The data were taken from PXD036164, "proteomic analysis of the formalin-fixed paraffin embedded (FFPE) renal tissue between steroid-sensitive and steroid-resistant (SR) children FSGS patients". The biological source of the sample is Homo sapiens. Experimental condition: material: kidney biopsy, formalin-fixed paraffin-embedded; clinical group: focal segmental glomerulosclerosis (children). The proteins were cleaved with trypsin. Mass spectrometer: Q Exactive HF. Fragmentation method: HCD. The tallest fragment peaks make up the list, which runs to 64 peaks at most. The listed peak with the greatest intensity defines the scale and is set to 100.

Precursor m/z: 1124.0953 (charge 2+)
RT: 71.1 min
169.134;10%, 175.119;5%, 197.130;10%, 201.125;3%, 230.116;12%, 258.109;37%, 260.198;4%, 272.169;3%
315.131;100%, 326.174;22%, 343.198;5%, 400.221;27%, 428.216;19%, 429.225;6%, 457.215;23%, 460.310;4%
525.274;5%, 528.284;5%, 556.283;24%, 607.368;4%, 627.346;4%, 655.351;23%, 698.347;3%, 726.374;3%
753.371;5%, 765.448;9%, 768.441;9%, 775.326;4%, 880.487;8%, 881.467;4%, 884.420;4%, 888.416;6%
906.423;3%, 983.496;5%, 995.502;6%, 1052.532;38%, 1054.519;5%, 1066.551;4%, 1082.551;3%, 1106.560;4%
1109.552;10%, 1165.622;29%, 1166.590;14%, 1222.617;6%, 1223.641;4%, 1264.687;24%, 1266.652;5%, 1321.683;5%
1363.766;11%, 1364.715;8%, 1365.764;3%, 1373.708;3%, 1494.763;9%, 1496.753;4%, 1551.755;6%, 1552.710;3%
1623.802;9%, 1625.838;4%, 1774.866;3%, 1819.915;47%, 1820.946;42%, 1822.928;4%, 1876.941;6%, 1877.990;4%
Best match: (+57.02)-AEGIPVEMVVIGDDSAFTVLK
Assignment confidence: 0.75
Fragment annotation:
169.13 → PV-CO internal
197.13 → PV internal
201.13 → TV internal
230.12 → a_2
258.11 → b_2
260.20 → y_2
315.13 → b_3
326.17 → PVE internal
400.22 → a_4
428.22 → b_4
457.22 → PVEM internal
460.31 → y_4
525.27 → b_5
556.28 → PVEMV internal
655.35 → PVEMVV internal
753.37 → b_7
765.45 → y_7
880.49 → y_8
884.42 → b_8
983.50 → b_9
995.50 → y_9
1052.53 → y_10
1082.55 → b_10
1165.62 → y_11
1264.69 → y_12
1363.77 → y_13
1494.76 → y_14
1551.76 → b_15-H2O
1623.80 → y_15
1819.92 → y_17